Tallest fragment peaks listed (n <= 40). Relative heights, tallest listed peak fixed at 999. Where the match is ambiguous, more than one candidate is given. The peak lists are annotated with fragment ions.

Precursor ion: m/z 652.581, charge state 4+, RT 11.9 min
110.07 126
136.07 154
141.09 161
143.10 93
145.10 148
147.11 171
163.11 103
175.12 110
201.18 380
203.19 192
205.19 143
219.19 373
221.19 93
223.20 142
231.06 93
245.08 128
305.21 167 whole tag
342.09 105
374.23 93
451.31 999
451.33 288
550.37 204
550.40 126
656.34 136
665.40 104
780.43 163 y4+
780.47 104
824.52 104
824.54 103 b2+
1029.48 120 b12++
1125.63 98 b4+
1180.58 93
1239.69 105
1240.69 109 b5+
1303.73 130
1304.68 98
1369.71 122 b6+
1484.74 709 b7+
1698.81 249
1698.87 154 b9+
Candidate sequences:
1. (itraq8)-SK(itraq8)WDDEDVDEN(deam)DVK(itraq8)	90%
Share of listed intensity explained: 24%
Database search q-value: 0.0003
Neutral mass: 2606.295 Da
Order not fixed by the main ion series: S1-K2, W3-D4, V8-D9, N11-D12, V13-K14

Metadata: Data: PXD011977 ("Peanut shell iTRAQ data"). Organism of origin: Arachis hypogaea. Conditions of this sample: run type: fraction series; material: shell; extract: high-pH reversed-phase peptide fraction; itraq channels: mixed treatment conditions. Proteins were proteolysed with trypsin. Instrument used: TripleTOF 5600.